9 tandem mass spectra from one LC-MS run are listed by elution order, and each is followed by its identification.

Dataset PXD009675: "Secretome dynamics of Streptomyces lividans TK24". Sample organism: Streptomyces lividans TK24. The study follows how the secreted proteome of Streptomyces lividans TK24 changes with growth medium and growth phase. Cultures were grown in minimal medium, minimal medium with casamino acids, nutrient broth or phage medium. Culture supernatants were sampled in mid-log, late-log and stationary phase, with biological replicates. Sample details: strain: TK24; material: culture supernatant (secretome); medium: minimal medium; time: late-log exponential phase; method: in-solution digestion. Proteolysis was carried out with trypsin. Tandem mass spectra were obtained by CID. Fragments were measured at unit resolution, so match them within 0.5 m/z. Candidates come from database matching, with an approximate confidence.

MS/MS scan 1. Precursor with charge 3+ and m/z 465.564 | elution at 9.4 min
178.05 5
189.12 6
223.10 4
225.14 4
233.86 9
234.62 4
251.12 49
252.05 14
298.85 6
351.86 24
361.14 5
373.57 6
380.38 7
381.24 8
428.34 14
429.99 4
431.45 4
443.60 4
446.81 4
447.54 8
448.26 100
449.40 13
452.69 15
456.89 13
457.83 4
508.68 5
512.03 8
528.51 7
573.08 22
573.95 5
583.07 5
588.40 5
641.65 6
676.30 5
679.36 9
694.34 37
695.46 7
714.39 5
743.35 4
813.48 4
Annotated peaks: 573.08 [y11^2] | 641.65 [y12^2 +H] | 251.12 [b2 +LH] | 380.38 [b3 +E] | 694.34 [b7] | 512.03 [b10^2 +GRD] | 428.34 [y12^3 or y8-H2O^2] | 695.46 [b7 M+1]
Proposed sequence: LHEAAGDGRDTPR - 0.90

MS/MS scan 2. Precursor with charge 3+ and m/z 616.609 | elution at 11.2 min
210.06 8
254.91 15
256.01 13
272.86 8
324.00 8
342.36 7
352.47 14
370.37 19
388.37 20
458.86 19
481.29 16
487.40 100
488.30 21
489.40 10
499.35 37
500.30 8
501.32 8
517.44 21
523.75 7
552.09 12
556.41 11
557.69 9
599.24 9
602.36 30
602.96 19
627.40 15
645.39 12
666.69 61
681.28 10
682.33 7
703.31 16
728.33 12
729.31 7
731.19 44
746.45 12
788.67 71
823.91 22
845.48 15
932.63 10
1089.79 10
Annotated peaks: 487.40 [y5] | 602.36 [y6 +D] | 703.31 [y7 +T] | 352.47 [y7^2] | 458.86 [y9^2 +GR] | 523.75 [y10^2 +E] | 552.09 [y11^2 +G] | 666.69 [y14^2 +GAT] | 731.19 [y15^2 +E] | 788.67 [y16^2 +D] | 823.91 [y17^2 +A] | 388.37 [b5] | 517.44 [b6 +E] | 645.39 [b8 +GA] | 746.45 [b9 +T] | 932.63 [b11 +GE] | 681.28 [b15^2] | 370.37 [b5-H2O] | 499.35 [b6-H2O] | 556.41 [b7-H2O] | 627.40 [b8-H2O] | 728.33 [b9-H2O] | 488.30 [y5 M+1] | 500.30 [b6-H2O M+1] | 729.31 [b9-H2O M+1]
Proposed sequence: GGSADEGATGEGRTDPASGR - 0.99

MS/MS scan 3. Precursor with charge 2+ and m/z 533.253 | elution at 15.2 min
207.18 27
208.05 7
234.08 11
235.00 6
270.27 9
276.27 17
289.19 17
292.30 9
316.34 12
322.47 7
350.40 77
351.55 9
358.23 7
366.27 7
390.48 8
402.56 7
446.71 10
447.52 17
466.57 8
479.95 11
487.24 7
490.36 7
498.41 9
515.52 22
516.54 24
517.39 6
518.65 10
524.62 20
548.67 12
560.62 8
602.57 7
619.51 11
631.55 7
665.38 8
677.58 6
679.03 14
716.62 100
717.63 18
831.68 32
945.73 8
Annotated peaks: 390.48 [y3 +QSR] | 548.67 [y5 +TG] | 716.62 [y7 +PA] | 831.68 [y8 +D] | 350.40 [b3 +SFD] | 602.57 [y6-NH3] | 322.47 [a3] | 447.52 [y4 or b4] | 619.51 [b6 or y6] | 524.62 [prec-H2O^2] | 351.55 [b3 M+1] | 717.63 [y7 M+1]
Proposed sequence: SFDPATGQSR - 0.98

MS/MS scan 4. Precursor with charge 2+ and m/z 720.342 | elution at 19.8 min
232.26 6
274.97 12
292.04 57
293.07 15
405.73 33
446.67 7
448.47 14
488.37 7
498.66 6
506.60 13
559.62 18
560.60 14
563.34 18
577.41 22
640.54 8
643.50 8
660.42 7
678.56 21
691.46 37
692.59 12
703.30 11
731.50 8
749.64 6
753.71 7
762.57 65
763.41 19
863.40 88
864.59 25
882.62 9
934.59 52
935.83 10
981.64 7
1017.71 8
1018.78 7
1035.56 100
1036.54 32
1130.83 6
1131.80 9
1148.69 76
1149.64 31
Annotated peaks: 232.26 [y2 +GR] | 448.47 [y4 +SE] | 563.34 [y5 +D] | 691.46 [y6 +Q] | 762.57 [y7 +A] | 863.40 [y8 +T] | 934.59 [y9 +A] | 1035.56 [y10 +T] | 1148.69 [y11 +I] | 292.04 [b2 +YQ] | 506.60 [b4 +IT] | 577.41 [b5 +A] | 678.56 [b6 +T] | 749.64 [b7 +A] | 1017.71 [y10-H2O] | 1130.83 [y11-H2O] | 1131.80 [y11-NH3] | 488.37 [b4-H2O] | 559.62 [b5-H2O] | 660.42 [b6-H2O] | 731.50 [b7-H2O] | 692.59 [y6 M+1] | 763.41 [y7 M+1] | 864.59 [y8 M+1] | 1036.54 [y10 M+1] | 1149.64 [y11 M+1]
Proposed sequence: YQITATAQDSEGR - 0.99

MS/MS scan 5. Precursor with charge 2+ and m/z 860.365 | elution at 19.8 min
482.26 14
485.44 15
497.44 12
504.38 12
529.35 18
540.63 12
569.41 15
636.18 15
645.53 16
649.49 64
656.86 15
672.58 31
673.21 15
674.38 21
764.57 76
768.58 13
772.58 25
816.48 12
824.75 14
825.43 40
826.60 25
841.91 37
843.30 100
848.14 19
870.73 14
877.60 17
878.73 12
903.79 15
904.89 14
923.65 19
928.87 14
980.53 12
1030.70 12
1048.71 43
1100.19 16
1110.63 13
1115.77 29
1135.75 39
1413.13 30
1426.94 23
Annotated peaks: 649.49 [y7] | 764.57 [y8 +D] | 877.60 [y9 +I] | 1048.71 [y11 +GN] | 1135.75 [y12 +S] | 672.58 [b6] | 1030.70 [y11-H2O] | 825.43 [b8-H2O] | 1110.63 [b11-H2O] | 826.60 [b8-H2O M+1] | 878.73 [y9 M+1]
Proposed sequence: GSYYNSGNIDGSGEGSR - 0.90

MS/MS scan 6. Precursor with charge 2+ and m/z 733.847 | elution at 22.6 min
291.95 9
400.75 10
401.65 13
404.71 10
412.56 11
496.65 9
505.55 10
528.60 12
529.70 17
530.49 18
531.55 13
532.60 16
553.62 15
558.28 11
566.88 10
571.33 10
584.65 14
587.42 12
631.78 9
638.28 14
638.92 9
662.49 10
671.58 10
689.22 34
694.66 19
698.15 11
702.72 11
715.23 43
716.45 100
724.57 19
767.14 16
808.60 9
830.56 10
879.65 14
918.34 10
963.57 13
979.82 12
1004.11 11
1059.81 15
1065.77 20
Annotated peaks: 532.60 [y6] | 808.60 [y8 +EF] | 879.65 [y9 +A] | 1065.77 [y11 +SV] | 662.49 [y7-NH3] | 571.33 [b6-NH3]
Proposed sequence: TNADSVAEFAAGGTR - 0.90

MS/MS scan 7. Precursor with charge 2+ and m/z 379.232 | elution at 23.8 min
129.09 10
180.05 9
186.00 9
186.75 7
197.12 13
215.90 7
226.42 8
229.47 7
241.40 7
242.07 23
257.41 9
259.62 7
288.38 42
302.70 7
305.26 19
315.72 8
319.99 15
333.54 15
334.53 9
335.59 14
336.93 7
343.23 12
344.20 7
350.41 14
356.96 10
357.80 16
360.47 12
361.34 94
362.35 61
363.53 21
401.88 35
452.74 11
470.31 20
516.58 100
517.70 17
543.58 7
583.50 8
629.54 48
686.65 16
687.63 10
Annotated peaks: 288.38 [y2 +LR] | 516.58 [y4 +DL] | 629.54 [y5 +L] | 686.65 [y6 +G] | 129.09 [b2 +AG] | 242.07 [b3 +L] | 470.31 [b5 +DL] | 583.50 [b6 +L] | 517.70 [y4 M+1]
Proposed sequence: AGLDLLR - 0.98

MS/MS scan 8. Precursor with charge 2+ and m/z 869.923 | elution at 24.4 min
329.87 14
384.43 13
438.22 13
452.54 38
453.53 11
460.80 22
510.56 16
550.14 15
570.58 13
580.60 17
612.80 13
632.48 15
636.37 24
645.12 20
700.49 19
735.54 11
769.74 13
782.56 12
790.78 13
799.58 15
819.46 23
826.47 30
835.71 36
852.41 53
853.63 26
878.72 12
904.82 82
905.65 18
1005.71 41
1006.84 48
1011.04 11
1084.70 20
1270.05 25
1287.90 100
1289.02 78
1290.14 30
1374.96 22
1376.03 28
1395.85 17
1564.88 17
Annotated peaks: 904.82 [y8] | 1005.71 [y9 +T] | 1287.90 [y12 +PGQ] | 1374.96 [y13 +S] | 769.74 [y14^2 +Y] | 452.54 [b4] | 835.71 [b8] | 1564.88 [b15] | 453.53 [b4 M+1] | 905.65 [y8 M+1] | 1289.02 [y12 M+1]
Proposed sequence: NSYSPGQTPAFELTAR - 0.90

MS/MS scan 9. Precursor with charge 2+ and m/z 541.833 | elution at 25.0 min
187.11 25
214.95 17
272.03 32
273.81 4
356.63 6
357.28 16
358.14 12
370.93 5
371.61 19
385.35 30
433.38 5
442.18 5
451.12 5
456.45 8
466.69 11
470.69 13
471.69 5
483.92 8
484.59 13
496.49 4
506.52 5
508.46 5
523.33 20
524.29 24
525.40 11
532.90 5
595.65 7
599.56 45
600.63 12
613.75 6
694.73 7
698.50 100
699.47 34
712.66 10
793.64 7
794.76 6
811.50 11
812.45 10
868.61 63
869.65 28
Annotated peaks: 599.56 [y5] | 698.50 [y6 +V] | 868.61 [y8 +GI] | 385.35 [b4] | 484.59 [b5 +V] | 712.66 [b7 +EV] | 187.11 [a2] | 357.28 [a4] | 456.45 [a5] | 272.03 [y2 or b3] | 811.50 [y7 or b8] | 532.90 [prec-H2O^2] | 600.63 [y5 M+1] | 699.47 [y6 M+1] | 869.65 [y8 M+1]
Proposed sequence: TLGIVEVVPR - 0.99